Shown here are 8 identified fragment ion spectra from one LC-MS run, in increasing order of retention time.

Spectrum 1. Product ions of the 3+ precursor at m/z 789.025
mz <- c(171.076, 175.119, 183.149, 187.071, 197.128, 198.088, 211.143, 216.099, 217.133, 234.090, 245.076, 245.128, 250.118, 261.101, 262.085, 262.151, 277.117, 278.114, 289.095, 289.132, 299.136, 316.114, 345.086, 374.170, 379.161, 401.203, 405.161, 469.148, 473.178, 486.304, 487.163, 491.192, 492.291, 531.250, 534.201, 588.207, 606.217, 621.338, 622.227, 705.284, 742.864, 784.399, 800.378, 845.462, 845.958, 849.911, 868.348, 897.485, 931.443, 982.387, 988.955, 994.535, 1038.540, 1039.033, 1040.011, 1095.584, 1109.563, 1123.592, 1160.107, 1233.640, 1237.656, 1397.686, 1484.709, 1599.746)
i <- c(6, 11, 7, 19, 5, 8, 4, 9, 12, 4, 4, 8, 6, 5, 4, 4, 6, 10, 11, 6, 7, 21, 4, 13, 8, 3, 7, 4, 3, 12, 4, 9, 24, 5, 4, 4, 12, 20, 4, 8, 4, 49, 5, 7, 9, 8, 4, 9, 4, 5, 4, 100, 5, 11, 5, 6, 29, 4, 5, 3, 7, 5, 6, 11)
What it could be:
1. AGC(cam)TNYVDSC(cam)KDPIYEGFLR	secure, 99%
Elemental formula: C102H153N27O34S2
Calculated monoisotopic mass: 2364.0515 Da
Measured neutral mass: 2364.053 Da
Identified fragments: y1 at 175.119 | internal-PI-CO at 183.149 | internal-EG at 187.071 | internal-TN-H2O at 198.088 | internal-PI at 211.143 | internal-TN at 216.099 | internal-C(cam)T-CO at 234.090 | internal-NY-CO at 250.118 | a3 at 261.101 | internal-C(cam)T at 262.085 | internal-NY at 278.114 | b3 at 289.095 | internal-C(cam)K at 289.132 | internal-TNY at 379.161 | b5-NH3 at 487.163 | internal-DSC(cam)K at 491.192 | y4 at 492.291 | y5 at 621.338 | y12++ at 742.864 | y6 at 784.399 | y13++ at 800.378 | y14++ at 849.911 | y7 at 897.485 | y15++ at 931.443 | y8 at 994.535 | y9 at 1109.563 | y10 at 1237.656 | y11 at 1397.686 | y12 at 1484.709 | y13 at 1599.746

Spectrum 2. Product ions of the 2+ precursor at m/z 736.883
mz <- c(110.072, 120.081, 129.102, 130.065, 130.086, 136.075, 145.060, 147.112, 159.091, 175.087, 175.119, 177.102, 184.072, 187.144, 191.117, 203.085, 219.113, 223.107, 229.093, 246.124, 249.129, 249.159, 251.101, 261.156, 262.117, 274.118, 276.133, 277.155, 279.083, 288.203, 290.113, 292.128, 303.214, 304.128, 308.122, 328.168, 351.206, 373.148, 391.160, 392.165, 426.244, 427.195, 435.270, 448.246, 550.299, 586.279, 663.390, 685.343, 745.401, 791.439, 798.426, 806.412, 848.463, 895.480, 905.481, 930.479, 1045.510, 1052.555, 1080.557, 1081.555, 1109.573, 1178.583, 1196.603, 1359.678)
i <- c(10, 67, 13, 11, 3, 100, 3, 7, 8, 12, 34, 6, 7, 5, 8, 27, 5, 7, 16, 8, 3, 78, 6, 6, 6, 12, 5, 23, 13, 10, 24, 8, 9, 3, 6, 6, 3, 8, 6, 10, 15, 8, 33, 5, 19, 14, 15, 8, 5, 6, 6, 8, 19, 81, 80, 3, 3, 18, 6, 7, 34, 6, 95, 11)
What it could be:
1. IYSGFGGQIDFIR	secure, 99%
Elemental formula: C69H101N17O19
Calculated monoisotopic mass: 1471.7460 Da
Source protein: Acetyl-CoA hydrolase (DPMN_118907, A0A9D4GI90)
Measured neutral mass: 1471.751 Da
Identified fragments: imm(F) at 120.081 | imm(Y) at 136.075 | internal-SG at 145.060 | y1 at 175.119 | internal-YS-CO at 223.107 | a2 at 249.159 | internal-YS at 251.101 | internal-GFG at 262.117 | internal-SGF-H2O at 274.118 | b2 at 277.155 | y2 at 288.203 | internal-YSG-H2O at 290.113 | internal-SGF at 292.128 | internal-YSG at 308.122 | y3 at 435.270 | y4 at 550.299 | y5 at 663.390 | y6 at 791.439 | y7 at 848.463 | y8 at 905.481 | y9 at 1052.555 | y10 at 1109.573 | y11-H2O at 1178.583 | y11 at 1196.603 | y12 at 1359.678

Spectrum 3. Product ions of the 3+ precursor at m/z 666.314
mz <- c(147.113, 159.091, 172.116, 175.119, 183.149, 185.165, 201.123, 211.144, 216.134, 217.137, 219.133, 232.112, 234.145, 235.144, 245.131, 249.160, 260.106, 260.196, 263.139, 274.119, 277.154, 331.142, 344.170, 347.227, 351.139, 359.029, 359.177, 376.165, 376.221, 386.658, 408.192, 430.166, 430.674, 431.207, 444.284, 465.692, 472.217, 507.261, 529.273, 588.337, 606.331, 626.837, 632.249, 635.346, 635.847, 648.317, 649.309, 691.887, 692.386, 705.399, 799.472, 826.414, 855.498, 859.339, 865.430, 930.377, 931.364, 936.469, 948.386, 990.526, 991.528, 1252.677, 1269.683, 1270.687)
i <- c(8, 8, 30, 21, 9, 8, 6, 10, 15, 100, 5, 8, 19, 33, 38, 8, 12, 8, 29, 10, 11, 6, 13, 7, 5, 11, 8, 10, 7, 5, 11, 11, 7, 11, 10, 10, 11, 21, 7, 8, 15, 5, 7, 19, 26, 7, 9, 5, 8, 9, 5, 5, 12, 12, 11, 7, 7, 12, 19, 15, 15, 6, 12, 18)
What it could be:
1. C(cam)PPYNSASALAC(cam)VVC(cam)SKI	secure, 99%
Elemental formula: C84H137N23O27S3
Calculated monoisotopic mass: 1995.9216 Da
Measured neutral mass: 1995.920 Da
Identified fragments: y4-H2O++ at 245.131 | y2 at 260.196 | internal-AC(cam)V at 331.142 | y3 at 347.227 | internal-C(cam)VV at 359.177 | internal-C(cam)SK at 376.165 | internal-PPYN at 472.217 | y4 at 507.261 | y5 at 606.331 | b5 at 632.249 | y6 at 705.399 | b8-H2O at 859.339 | y7 at 865.430 | b9-H2O at 930.377 | b9-NH3 at 931.364 | y8 at 936.469 | b9 at 948.386

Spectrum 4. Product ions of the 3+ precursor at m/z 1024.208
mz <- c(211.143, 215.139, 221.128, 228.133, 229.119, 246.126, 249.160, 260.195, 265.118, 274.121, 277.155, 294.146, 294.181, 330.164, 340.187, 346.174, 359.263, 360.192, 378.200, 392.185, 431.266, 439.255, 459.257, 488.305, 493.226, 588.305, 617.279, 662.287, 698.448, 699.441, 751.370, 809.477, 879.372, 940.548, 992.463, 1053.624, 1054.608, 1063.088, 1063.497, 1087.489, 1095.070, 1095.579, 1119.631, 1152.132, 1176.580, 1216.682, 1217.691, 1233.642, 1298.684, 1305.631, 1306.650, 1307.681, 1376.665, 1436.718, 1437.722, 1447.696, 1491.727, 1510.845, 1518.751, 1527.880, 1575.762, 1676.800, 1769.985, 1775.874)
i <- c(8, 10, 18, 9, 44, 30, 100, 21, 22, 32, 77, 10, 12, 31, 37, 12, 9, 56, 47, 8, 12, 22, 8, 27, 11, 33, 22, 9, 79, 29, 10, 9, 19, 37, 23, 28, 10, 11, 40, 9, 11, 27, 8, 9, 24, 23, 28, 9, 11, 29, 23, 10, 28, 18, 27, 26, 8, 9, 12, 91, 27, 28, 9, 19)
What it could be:
1. LYTVEYLGNM(ox)TGGKPTLYINQPIEVLK	probable, 90%
Elemental formula: C141H224N32O42S
Calculated monoisotopic mass: 3069.6097 Da
Source protein: Bleomycin hydrolase (DPMN_015176, A0A9D4ND52)
Measured neutral mass: 3069.602 Da
Identified fragments: internal-PI at 211.143 | internal-TL at 215.139 | internal-IN at 228.133 | internal-VE at 229.119 | a2 at 249.160 | y2 at 260.195 | internal-YT at 265.118 | b2 at 277.155 | internal-TVE at 330.164 | internal-PIE at 340.187 | y3 at 359.263 | b3-H2O at 360.192 | b3 at 378.200 | internal-PIEV at 439.255 | b4-H2O at 459.257 | y4 at 488.305 | internal-YTVE at 493.226 | b5-H2O at 588.305 | y6 at 698.448 | b6-H2O at 751.370 | y7-NH3 at 809.477 | y8 at 940.548 | y9 at 1053.624 | y20++ at 1095.070 | y20++ 13C at 1095.579 | y10 at 1216.682 | y10 13C at 1217.691 | y13-NH3 at 1510.845 | y13 at 1527.880 | y16 at 1769.985

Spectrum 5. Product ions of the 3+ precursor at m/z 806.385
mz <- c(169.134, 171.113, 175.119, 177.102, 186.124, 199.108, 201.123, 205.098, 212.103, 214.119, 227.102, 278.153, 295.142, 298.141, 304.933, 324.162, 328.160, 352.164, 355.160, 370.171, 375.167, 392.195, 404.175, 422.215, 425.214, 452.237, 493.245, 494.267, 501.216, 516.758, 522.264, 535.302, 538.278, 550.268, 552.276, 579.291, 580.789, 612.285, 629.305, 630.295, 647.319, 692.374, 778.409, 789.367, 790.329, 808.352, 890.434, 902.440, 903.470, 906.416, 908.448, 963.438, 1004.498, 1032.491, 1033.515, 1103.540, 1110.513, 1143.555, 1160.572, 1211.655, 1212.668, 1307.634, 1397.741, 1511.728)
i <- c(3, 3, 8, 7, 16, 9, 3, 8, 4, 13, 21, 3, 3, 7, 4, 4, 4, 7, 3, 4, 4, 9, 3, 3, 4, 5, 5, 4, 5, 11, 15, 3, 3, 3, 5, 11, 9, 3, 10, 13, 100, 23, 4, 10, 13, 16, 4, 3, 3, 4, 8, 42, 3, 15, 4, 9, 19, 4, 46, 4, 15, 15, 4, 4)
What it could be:
1. DGVLHGINPEAGFFGVC(cam)PGTNMK	secure, 99%
Elemental formula: C106H161N29O32S2
Calculated monoisotopic mass: 2416.1304 Da
Source protein: phosphoenolpyruvate carboxykinase (GTP) (DPMN_174514, A0A9D4E6I1)
Measured neutral mass: 2416.133 Da
Identified fragments: internal-GI at 171.113 | internal-GF-CO at 177.102 | internal-PE-CO at 199.108 | internal-GF at 205.098 | internal-NP at 212.103 | internal-PE at 227.102 | y2 at 278.153 | internal-FF at 295.142 | internal-PEA at 298.141 | y6++ at 324.162 | internal-GFF at 352.164 | internal-PEAG at 355.160 | internal-PGTN at 370.171 | y3-NH3 at 375.167 | y3 at 392.195 | y7++ at 404.175 | internal-HGIN at 422.215 | b9++ at 452.237 | y4 at 493.245 | internal-PGTNM at 501.216 | b10++ at 516.758 | b5 at 522.264 | y5 at 550.268 | b11++ at 552.276 | b6 at 579.291 | b12++ at 580.789 | y6-H2O at 629.305 | y6-NH3 at 630.295 | y6 at 647.319 | b7 at 692.374 | y7-NH3 at 790.329 | b9 at 903.470 | y8 at 906.416 | y9 at 963.438 | b11 at 1103.540 | y10 at 1110.513 | b12-NH3 at 1143.555 | b12 at 1160.572 | b13 at 1307.634 | b15 at 1511.728

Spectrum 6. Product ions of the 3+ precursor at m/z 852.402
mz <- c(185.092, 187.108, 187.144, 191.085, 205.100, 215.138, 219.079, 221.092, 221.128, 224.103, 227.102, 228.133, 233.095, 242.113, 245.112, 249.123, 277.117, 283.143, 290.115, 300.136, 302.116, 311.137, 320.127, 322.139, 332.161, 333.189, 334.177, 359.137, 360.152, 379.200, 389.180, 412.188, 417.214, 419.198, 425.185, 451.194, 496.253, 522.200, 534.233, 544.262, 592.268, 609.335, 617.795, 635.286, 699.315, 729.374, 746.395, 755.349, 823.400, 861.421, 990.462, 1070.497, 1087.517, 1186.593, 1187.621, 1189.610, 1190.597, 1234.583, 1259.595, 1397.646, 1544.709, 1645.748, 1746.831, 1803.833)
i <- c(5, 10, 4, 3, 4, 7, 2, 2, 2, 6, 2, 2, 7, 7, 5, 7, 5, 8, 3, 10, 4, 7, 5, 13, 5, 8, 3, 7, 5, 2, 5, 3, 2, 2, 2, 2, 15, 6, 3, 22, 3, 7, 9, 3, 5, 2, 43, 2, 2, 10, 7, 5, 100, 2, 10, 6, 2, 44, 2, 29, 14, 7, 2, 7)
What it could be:
1. VSMTGYLGTTFYFPEDHLYGTR	secure, 99%
Elemental formula: C118H167N27O35S
Calculated monoisotopic mass: 2554.1839 Da
Source protein: Amine oxidase (DPMN_110670, A0A9D4QP63)
Measured neutral mass: 2554.184 Da
Identified fragments: b2 at 187.108 | internal-SM-CO at 191.085 | internal-MT-CO at 205.100 | internal-SM at 219.079 | internal-GY at 221.092 | internal-TF-CO at 221.128 | internal-PE at 227.102 | internal-MT at 233.095 | internal-TF at 249.123 | internal-FY-CO at 283.143 | internal-MTG at 290.115 | b3-H2O at 300.136 | internal-SMT-H2O at 302.116 | internal-FY at 311.137 | internal-SMT at 320.127 | internal-TGY at 322.139 | y3 at 333.189 | internal-GYL at 334.177 | internal-TFY at 412.188 | b4 at 419.198 | y4 at 496.253 | y9++ at 544.262 | y5 at 609.335 | y10++ at 617.795 | y6-NH3 at 729.374 | y6 at 746.395 | y7 at 861.421 | y8 at 990.462 | y9-NH3 at 1070.497 | y9 at 1087.517 | y10 at 1234.583 | y11 at 1397.646 | y12 at 1544.709 | y13 at 1645.748 | y14 at 1746.831 | y15 at 1803.833

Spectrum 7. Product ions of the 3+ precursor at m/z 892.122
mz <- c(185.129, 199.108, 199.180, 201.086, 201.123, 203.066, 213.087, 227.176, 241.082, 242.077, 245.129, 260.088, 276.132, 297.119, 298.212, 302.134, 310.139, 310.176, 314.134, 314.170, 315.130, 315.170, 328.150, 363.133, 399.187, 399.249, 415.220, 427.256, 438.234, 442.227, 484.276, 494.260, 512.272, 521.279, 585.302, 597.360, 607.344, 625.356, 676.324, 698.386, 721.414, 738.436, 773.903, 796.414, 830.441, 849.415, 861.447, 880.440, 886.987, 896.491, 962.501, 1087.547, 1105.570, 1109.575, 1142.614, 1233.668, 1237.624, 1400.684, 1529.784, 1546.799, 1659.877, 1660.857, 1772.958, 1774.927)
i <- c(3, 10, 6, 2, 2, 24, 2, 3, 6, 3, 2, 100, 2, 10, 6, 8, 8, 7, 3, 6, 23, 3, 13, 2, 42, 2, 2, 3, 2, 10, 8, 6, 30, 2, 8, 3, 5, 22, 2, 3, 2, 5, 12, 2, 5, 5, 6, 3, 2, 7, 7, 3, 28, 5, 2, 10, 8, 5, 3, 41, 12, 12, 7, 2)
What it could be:
1. SDGMPTEAIILPTDKPFYLFQYK	secure, 99%
Elemental formula: C126H188N26O36S
Calculated monoisotopic mass: 2673.3400 Da
Source protein: MACPF domain-containing protein (DPMN_076564, A0A9D3YNB1)
Measured neutral mass: 2673.344 Da
Identified fragments: internal-AI at 185.129 | internal-PT at 199.108 | internal-II-CO at 199.180 | internal-EA at 201.086 | b2 at 203.066 | internal-II at 227.176 | b3-H2O at 242.077 | internal-PF at 245.129 | b3 at 260.088 | internal-FQ at 276.132 | internal-AII at 298.212 | internal-TEA at 302.134 | internal-PTE-H2O at 310.139 | y2 at 310.176 | internal-PTD at 314.134 | internal-EAI at 314.170 | internal-PTE at 328.150 | internal-PTEA at 399.187 | internal-TEAI at 415.220 | internal-EAII at 427.256 | y3 at 438.234 | internal-PTDK at 442.227 | internal-PTEAI at 512.272 | internal-PFYL at 521.279 | y4 at 585.302 | internal-PTEAII at 625.356 | y5 at 698.386 | y12++ at 773.903 | y13++ at 830.441 | y6 at 861.447 | y14++ at 886.987 | y8 at 1105.570 | y19++ at 1142.614 | y9 at 1233.668 | y12 at 1546.799 | y13 at 1659.877 | y14 at 1772.958

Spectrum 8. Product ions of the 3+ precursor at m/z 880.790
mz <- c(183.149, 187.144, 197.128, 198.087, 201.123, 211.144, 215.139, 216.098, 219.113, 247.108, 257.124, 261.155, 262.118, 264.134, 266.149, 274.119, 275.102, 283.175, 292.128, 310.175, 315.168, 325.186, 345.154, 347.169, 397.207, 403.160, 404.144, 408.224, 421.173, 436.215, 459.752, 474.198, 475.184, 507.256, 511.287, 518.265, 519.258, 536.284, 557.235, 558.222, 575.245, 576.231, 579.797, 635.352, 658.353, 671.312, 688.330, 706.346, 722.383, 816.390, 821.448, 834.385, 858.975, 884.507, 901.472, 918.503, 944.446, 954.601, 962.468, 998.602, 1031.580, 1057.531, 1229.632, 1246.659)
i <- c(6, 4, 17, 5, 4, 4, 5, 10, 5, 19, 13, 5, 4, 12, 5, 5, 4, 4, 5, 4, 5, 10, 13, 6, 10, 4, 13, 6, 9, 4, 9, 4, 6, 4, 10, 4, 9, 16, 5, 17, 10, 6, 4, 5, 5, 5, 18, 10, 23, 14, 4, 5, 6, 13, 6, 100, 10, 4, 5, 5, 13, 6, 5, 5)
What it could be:
1. QYEATIQQITAFNTLPVSVQFNK	secure, 99%
Elemental formula: C120H186N30O37
Calculated monoisotopic mass: 2639.3595 Da
Source protein: Sushi domain-containing protein (DPMN_100300, A0A9D4LH93)
Measured neutral mass: 2639.348 Da
Identified fragments: internal-LP-CO at 183.149 | internal-TI-CO at 187.144 | internal-PV at 197.128 | internal-NT-H2O at 198.087 | internal-LP at 211.144 | internal-TI at 215.139 | internal-NT at 216.098 | internal-AF at 219.113 | internal-QQ at 257.124 | y2 at 261.155 | internal-FN at 262.118 | a2 at 264.134 | b2-H2O at 274.119 | b2-NH3 at 275.102 | b2 at 292.128 | internal-SVQ at 315.168 | b3-H2O at 403.160 | b3-NH3 at 404.144 | y3 at 408.224 | b3 at 421.173 | y8++ at 459.752 | b4-H2O at 474.198 | b4-NH3 at 475.184 | internal-PVSVQ at 511.287 | y4-NH3 at 519.258 | y4 at 536.284 | b5-H2O at 575.245 | b5-NH3 at 576.231 | y5 at 635.352 | internal-PVSVQF at 658.353 | b6-H2O at 688.330 | b6 at 706.346 | y6 at 722.383 | b7-H2O at 816.390 | y7 at 821.448 | b7 at 834.385 | y8-NH3 at 901.472 | y8 at 918.503 | b8-H2O at 944.446 | b8 at 962.468 | y9 at 1031.580 | b9-H2O at 1057.531 | b11-H2O at 1229.632 | y11 at 1246.659

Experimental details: organism=Dreissena polymorpha. Digestion: trypsin. Spectra from Q Exactive HF.